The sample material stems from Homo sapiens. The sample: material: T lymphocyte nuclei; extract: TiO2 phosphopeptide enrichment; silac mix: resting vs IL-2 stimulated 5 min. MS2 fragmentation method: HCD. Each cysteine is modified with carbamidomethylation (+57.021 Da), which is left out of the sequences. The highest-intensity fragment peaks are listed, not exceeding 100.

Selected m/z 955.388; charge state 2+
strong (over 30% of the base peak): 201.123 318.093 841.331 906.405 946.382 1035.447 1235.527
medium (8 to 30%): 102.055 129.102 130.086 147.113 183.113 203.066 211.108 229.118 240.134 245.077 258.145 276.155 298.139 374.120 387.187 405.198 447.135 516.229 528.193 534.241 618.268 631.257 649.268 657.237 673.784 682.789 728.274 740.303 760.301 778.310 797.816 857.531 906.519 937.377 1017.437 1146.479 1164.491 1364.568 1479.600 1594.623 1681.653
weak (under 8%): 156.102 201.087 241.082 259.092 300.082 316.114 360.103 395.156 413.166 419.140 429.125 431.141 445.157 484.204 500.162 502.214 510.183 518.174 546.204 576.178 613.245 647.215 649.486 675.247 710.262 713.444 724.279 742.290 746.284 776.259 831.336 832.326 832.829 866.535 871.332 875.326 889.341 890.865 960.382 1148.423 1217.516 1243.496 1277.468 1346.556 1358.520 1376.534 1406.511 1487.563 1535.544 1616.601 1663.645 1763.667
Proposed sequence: EVSDDEAEEKEDKEEE (possible); else EVSDDEAEEKEDEKEE (possible)
The peaks leave doubt about the order of one residue pair.
Neutral mass: 1908.761 Da
Fragment matches for the leading candidate: 534.24: y4, 649.27: y5 +D, 778.31: y6 +E, 906.41: y7 +K, 1035.45: y8 +E, 1164.49: y9 +E, 1235.53: y10 +A, 618.27: y10²⁺, 1364.57: y11 +E, 682.79: y11²⁺, 1479.60: y12 +D, 740.30: y12²⁺, 1594.62: y13 +D, 797.82: y13²⁺, 1681.65: y14 +S, 841.33: y14²⁺, 890.87: y15²⁺ +V, 229.12: b2 +EV, 546.20: b5 +SDD, 675.25: b6 +E, 746.28: b7 +A, 875.33: b8 +E, 631.26: b11²⁺ +EKE, 1376.53: b12 +D, 259.09: y2-H2O, 516.23: y4-H2O, 760.30: y6-H2O, 1017.44: y8-H2O, 1146.48: y9-H2O, 1217.52: y10-H2O, 1346.56: y11-H2O, 673.78: y11-H2O²⁺, 1663.65: y14-H2O, 832.33: y14-H2O²⁺, 211.11: b2-H2O, 298.14: b3-H2O, 413.17: b4-H2O, 528.19: b5-H2O, 657.24: b6-H2O, 728.27: b7-H2O, 1243.50: b11-H2O, 1358.52: b12-H2O, 102.06: a1, 201.12: a2, 946.38: p-H2O²⁺, 201.09: int EA, 203.07: int SD, 240.13: int EK-H2O, 245.08: int DE, 258.15: int EK, 300.08: int SDD-H2O, 316.11: int DEA, 318.09: int SDD, 360.10: int DDE, 387.19: int EEK, 431.14: int DDEA, 445.16: int DEAE, 447.14: int SDDE, 502.21: int EKED, 832.83: y14-H2O²⁺+i